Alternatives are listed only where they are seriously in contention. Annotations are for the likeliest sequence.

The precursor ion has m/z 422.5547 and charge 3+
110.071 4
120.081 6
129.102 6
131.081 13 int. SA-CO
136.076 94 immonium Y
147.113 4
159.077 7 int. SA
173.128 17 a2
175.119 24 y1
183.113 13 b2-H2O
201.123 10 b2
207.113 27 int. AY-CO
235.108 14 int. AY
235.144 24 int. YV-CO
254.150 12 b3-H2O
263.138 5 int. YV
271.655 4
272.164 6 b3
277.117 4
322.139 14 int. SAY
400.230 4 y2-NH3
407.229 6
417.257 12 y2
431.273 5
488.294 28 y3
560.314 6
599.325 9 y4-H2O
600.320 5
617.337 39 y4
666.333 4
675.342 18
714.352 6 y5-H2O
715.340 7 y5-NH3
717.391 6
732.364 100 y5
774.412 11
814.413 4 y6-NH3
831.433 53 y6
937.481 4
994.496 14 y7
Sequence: LSAYVDEAK[GG]R, 99%
Mods: a diglycine remnant of ubiquitin on K9 | Formula: C54H88N16O19 | Calculated mass: 1264.6412 Da | Precursor error: +0.9 ppm | Matched intensity: 85% | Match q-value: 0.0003 | Observed mass: 1264.642 Da | Order not shown by the fragments: L1-S2

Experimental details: The specimen is from Mus musculus. Sample details: material: liver tissue; health: normal tissue. Digestion was done with trypsin. Instrument used: Orbitrap Fusion. Fragmentation used: HCD.